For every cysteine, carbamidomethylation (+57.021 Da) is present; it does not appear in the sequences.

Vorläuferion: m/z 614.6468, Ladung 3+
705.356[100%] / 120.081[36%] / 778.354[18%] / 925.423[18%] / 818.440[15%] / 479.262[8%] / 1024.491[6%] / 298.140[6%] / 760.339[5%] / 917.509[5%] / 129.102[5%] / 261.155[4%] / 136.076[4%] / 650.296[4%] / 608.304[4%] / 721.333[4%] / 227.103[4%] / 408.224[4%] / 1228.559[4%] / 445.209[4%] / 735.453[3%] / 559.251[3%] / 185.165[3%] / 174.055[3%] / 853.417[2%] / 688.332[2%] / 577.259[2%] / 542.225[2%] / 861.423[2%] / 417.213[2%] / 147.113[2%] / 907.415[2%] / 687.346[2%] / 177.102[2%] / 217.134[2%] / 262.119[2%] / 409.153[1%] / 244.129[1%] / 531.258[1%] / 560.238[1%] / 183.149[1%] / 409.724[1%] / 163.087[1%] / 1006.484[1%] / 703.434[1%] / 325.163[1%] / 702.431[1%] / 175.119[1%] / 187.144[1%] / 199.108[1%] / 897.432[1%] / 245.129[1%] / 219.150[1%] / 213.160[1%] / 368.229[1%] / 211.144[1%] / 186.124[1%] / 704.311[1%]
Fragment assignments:
m/z 147.113: y1
m/z 261.155: y2
m/z 408.224: y3
m/z 479.262: y4
m/z 608.304: y5
m/z 705.356: y6
m/z 818.440: y7
m/z 409.724: y7++
m/z 917.509: y8
m/z 262.119: b2
m/z 409.153: b3
m/z 650.296: b6
m/z 721.333: b7
m/z 778.354: b8
m/z 925.423: b9
m/z 1024.491: b10
m/z 129.102: y1-H2O
m/z 244.129: y2-NH3
m/z 687.346: y6-H2O
m/z 688.332: y6-NH3
m/z 760.339: b8-H2O
m/z 861.423: b9-CH4SO
m/z 907.415: b9-H2O
m/z 1006.484: b10-H2O
m/z 163.087: a1
m/z 897.432: a9
m/z 183.149: internal-IP-CO
m/z 185.165: internal-VI-CO
m/z 199.108: internal-PE-CO
m/z 211.144: internal-IP
m/z 213.160: internal-VI
m/z 227.103: internal-PE
m/z 298.140: internal-PEA
m/z 445.209: internal-PEAF
m/z 559.251: internal-PEAFN
m/z 120.081: F immonium
Assignment: W(+3.99)AM(+15.99)LGAAGFVIPEAFNK (good, 90%)
Mods: oxidation to kynurenine on W1 and oxidation on M3
Mass error: +0.2 ppm
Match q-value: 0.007
Observed mass: 1840.919 Da
Order not shown by the fragments: W1-A2, L4-A6

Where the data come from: The sample is from Nicotiana benthamiana. Recorded for this sample: material: leaf nuclear fractions and isolated Cajal bodies; extract: fluorescence-activated sorted nuclei and particles, crosslink reversed; method: label-free, Orbitrap Exploris 480, top20 HCD; pooled peak list. Protein cleavage by trypsin. Note that fragments of known charge are reported as if singly charged.